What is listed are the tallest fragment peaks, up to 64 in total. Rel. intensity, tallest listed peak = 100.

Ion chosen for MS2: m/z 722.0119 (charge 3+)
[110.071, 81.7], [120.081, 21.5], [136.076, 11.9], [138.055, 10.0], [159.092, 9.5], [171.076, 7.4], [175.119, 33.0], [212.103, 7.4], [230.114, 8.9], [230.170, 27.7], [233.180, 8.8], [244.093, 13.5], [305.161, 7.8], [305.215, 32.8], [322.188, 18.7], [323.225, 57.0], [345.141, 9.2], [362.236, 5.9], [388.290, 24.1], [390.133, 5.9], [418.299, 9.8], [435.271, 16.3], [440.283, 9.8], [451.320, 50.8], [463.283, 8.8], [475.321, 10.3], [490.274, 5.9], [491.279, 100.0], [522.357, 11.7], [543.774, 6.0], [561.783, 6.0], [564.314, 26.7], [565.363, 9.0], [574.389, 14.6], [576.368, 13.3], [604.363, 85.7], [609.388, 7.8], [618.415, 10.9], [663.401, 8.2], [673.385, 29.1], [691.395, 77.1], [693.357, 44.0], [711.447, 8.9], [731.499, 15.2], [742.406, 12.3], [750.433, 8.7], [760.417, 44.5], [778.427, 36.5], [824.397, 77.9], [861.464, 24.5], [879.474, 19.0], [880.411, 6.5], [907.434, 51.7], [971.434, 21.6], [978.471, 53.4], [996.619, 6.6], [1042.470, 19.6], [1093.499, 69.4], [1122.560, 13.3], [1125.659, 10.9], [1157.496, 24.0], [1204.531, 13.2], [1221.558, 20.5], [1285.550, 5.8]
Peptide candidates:
* [+304.2071]-GEISSTQDAM[+15.9949]MEEIFR - good, 95%
PTMs: a TMTpro tag on the N-terminus and oxidation on M10 | Theoretical neutral mass: 2163.0149 Da | Precursor error: -0.5 ppm | Matched intensity: 70% | Backbone bonds with an ion: 15 of 15 | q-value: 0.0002 | Protein's organism: Rattus norvegicus | Observed mass: 2163.014 Da | Order not fixed by the main ion series: none
Fragment assignments: b(2) at 491.279, b(3) at 604.363, y(6) at 824.397, b(4) at 691.395, y(9)-CH4SO at 1093.499, y(8)-CH4SO at 978.471, y(7)-CH4SO at 907.434, b(5)-H2O at 760.417, y(5) at 693.357, b(5) at 778.427, y(1) at 175.119, tag ion at 305.215, b(4)-H2O at 673.385, y(4) at 564.314, b(6)-H2O at 861.464, y(9) at 1157.496, y(7) at 971.434, imm F at 120.081, y(10)-CH4SO at 1221.558, y(8) at 1042.470, b(6) at 879.474, y(2) at 322.188, y(3) at 435.271, internal-QD at 244.093, b(8) at 1122.560, a(3) at 576.368, internal-TQD at 345.141, internal-TQ at 230.114, a(2) at 463.283, a(5) at 750.433, a(4) at 663.401, y(2)-NH3 at 305.161, internal-TQ-H2O at 212.103, internal-MEE at 390.133, b(1) at 362.236, y(10) at 1285.550

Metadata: Origin (species): Rattus norvegicus. Conditions of this sample: material: hippocampus; time: young adult (8 weeks old at start); tmt mix: ethanol gavage and water gavage rats; fraction: 12. The proteins had been digested by trypsin. Spectrometer: Q Exactive HF.